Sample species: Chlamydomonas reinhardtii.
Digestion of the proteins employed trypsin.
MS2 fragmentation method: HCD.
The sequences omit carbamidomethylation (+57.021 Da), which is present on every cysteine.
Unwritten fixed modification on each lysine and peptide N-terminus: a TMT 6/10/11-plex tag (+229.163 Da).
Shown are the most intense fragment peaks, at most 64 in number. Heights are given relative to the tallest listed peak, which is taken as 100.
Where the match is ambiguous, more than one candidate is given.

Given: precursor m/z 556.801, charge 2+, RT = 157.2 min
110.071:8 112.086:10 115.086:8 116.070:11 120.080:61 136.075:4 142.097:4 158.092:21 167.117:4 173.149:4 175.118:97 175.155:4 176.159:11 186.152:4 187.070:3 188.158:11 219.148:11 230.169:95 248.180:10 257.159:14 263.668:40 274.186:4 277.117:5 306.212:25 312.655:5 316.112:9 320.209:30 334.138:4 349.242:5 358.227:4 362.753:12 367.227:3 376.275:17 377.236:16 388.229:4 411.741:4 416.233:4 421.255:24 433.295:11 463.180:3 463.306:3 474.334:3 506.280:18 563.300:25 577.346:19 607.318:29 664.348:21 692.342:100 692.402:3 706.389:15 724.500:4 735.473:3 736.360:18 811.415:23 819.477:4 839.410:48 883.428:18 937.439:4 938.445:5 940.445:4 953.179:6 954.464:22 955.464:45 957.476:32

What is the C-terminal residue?
R = arginine.

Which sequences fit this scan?
FEGEFVR (secure)

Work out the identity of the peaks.
175.118 y1 | 274.186 y2 | 421.255 y3 | 607.318 y5 | 736.360 y6 | 377.236 b1 | 506.280 b2 | 563.300 b3 | 692.342 b4 | 839.410 b5 | 158.092 y1-NH3 | 257.159 y2-NH3 | 349.242 a1 | 664.348 a4 | 811.415 a5 | 187.070 int EG | 277.117 int EF | 316.112 int EGE | 334.138 int GEF | 463.180 int EGEF | 112.086 imm. R-NH3 | 120.080 imm. F | 230.169 intact tag

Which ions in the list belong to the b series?
b1, b2, b3, b4 and b5.

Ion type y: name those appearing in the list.
y1, y2, y3, y5 and y6.

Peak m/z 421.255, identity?
Identity of m/z 421.255: y3 - the last 3 residues (FVR), charge 1+.